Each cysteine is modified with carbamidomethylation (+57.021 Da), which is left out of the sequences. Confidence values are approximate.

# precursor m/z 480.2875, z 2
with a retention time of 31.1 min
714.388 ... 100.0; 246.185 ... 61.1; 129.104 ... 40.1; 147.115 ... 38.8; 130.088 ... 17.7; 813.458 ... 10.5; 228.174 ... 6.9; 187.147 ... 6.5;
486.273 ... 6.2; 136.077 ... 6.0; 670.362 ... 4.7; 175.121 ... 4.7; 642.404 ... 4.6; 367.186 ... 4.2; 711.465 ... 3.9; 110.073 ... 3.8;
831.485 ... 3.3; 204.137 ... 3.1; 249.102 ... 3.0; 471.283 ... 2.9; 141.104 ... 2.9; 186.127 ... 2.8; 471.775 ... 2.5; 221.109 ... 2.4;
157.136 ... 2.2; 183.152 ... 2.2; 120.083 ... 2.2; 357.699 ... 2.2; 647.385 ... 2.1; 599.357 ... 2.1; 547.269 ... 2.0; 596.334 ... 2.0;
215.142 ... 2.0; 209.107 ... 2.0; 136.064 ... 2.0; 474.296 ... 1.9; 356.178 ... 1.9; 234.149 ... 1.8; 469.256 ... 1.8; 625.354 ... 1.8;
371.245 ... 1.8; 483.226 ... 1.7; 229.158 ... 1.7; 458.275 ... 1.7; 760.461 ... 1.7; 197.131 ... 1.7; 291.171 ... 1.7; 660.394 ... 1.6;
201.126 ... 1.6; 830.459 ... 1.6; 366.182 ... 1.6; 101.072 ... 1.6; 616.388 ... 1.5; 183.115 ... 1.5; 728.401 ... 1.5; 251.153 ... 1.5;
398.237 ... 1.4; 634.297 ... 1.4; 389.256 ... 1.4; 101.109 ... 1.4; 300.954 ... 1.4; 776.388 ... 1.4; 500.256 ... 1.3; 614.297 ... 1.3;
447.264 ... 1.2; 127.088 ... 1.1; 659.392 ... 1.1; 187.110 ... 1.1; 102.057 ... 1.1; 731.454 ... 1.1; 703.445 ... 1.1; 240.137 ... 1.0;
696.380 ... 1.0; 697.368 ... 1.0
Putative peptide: TIRDIDVK, high, 99%
Mods: none
Chemical formula: C41H74N12O14
Precursor mass error: +16.3 ppm
Intensity explained: 74%
Backbone bonds with an ion: 6 of 7
From protein: Phosphoglycerate kinase (pgk, A0A1D2KJJ8)
Position in protein: 5-12
Taxon: Brochothrix thermosphacta
Residues whose order the peaks leave open: T1-I2
Explained peaks:
714.39  b6
246.19  y2
129.10  y1-H2O
147.12  y1
130.09  y1-NH3
813.46  b7
228.17  y2-H2O
187.15  a2
486.27  b4
471.28  p-H2O^2
471.78  p-NH3^2
357.70  b6^2
599.36  b5
215.14  b2
474.30  y4
371.25  b3
229.16  y2-NH3
458.28  a4
197.13  b2-H2O
728.40  y6-NH3
101.11  imm K
500.26  int RDID
696.38  b6-H2O
697.37  b6-NH3

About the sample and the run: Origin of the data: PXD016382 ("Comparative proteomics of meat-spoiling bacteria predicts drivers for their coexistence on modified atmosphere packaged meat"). The protease here was trypsin. Acquired on Q Exactive HF-X with HCD.